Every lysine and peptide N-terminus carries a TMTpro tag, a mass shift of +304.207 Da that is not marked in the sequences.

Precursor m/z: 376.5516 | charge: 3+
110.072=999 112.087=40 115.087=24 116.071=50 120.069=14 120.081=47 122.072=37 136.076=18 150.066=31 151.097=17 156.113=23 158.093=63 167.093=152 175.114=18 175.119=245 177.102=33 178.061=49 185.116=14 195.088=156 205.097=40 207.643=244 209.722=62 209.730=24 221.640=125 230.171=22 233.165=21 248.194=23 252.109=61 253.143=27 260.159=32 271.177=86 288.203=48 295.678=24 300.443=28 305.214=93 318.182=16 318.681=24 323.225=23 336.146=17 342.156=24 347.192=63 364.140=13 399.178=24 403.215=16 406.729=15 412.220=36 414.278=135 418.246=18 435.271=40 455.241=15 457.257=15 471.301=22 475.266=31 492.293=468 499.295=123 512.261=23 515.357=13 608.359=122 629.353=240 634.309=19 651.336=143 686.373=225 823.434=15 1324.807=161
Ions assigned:
y(1) +R: 175.119
y(2) +L: 288.203
y(3) +F: 435.271
y(4) +G: 492.293
y(5) +H: 629.353
y(6) +G: 686.373
b(1)^2 +H: 221.640
b(2) +G: 499.295
b(3)^2 +H: 318.681
b(4)^2 +G: 347.192
y(1)-17: 158.093
y(2)-17: 271.177
y(3)-17: 418.246
y(4)-17: 475.266
a(1): 414.278
a(2): 471.301
a(3): 608.359
int GH-28: 167.093
int GF-28: 177.102
int GH: 195.088
int GF: 205.097
int GHG: 252.109
int GFL: 318.182
int HGF: 342.156
int GHGF: 399.178
int HGFL: 455.241
imm. H: 110.072
imm. R-17: 112.087
imm. F: 120.081
cleaved tag: 305.214
Suggested sequence: HGHGFLR (99%)
Precursor mass error: +0.8 ppm
Cleavages seen: 6 of 6
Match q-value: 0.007
Observed mass: 1126.633 Da

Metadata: The analysed material came from Homo sapiens. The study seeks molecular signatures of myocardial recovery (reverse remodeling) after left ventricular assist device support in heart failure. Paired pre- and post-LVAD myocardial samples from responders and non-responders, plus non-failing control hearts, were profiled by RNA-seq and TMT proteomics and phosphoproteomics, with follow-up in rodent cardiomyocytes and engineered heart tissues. Cleaved with trypsin. Tandem mass spectra were obtained on Q Exactive HF-X. Multiply charged fragments may be listed at their singly charged m/z, since the data were charge-deconvoluted.